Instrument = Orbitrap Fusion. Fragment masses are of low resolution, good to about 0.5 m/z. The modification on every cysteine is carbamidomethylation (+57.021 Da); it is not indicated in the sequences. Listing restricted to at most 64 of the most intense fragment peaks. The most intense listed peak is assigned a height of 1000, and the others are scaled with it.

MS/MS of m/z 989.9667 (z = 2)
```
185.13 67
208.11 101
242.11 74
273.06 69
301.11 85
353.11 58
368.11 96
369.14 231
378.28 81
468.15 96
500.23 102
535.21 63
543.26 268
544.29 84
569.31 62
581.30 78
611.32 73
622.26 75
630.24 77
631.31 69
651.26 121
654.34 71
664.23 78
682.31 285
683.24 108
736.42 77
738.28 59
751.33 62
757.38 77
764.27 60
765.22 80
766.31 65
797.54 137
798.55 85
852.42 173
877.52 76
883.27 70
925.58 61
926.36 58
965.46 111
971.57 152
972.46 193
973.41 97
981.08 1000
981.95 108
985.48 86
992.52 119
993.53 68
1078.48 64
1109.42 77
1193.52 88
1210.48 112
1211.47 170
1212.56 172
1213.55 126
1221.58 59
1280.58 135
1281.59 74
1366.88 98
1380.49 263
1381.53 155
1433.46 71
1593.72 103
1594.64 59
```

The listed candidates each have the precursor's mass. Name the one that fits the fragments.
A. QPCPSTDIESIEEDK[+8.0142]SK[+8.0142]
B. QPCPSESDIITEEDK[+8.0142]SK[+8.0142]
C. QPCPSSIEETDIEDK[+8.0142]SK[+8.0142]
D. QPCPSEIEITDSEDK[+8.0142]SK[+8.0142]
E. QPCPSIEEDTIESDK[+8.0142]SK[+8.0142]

Which one? B, QPCPSESDIITEEDK[+8.0142]SK[+8.0142].

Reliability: 0.99
Annotation: b2-18 (208.11), y2 (242.11), b3-18 (368.11), b3-17 (369.14), y3 (378.28), y5 (622.26), b6-17 (682.31), b6-17 13C (683.24), y6 (751.33), y14(2+) (797.54), y7 (852.42), y15(2+) (877.52), b8-18 (883.27), y8 (965.46), precursor-18(2+) (981.08), y9 (1078.48), b10-18 (1109.42), y10 (1193.52), b11-18 (1210.48), b11-17 (1211.47), y11 (1280.58), y11 13C (1281.59), y14 (1593.72), y14 13C (1594.64)